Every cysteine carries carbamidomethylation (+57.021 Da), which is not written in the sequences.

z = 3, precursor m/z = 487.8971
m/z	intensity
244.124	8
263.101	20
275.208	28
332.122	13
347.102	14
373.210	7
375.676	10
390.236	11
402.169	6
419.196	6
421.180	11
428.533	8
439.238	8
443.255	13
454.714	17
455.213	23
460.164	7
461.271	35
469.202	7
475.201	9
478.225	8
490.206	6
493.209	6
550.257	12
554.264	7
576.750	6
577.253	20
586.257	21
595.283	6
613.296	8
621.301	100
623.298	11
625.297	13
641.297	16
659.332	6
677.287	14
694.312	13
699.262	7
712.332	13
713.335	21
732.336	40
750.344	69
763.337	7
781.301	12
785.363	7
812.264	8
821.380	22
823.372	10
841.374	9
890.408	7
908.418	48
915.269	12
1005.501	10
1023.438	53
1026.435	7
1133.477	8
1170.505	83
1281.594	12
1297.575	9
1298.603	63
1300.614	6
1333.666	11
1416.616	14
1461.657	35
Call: YKFDSAECADKK
Chance of being right: 0.99
Close rivals: n/a
Precursor mass error: +6.1 ppm; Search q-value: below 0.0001; Protein: Lipoprotein (SAMN05444388_10516, A0A1M7BZZ2); Taxon: Flavobacterium johnsoniae; Precursor neutral mass: 1460.669 Da
Assigned peaks: 275.21: y2; 390.24: y3; 461.27: y4; 621.30: y5; 750.34: y6; 375.68: y6^2; 821.38: y7; 908.42: y8; 454.71: y8^2; 1023.44: y9; 1170.51: y10; 1298.60: y11; 439.24: b3; 554.26: b4; 641.30: b5; 712.33: b6; 841.37: b7; 373.21: y3-NH3; 443.26: y4-H2O; 732.34: y6-H2O; 890.41: y8-H2O; 576.75: y10-H2O^2; 577.25: y10-NH3^2; 1281.59: y11-NH3; 694.31: b6-H2O; 823.37: b7-H2O; 1297.58: b11-H2O; 613.30: a5; 263.10: int. FD; 347.10: int. CAD; 475.20: int. CADK

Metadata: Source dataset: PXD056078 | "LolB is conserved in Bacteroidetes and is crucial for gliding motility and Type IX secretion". Species sampled: Flavobacterium johnsoniae. Proteolysis was carried out with trypsin. The mass spectrometer was timsTOF Pro.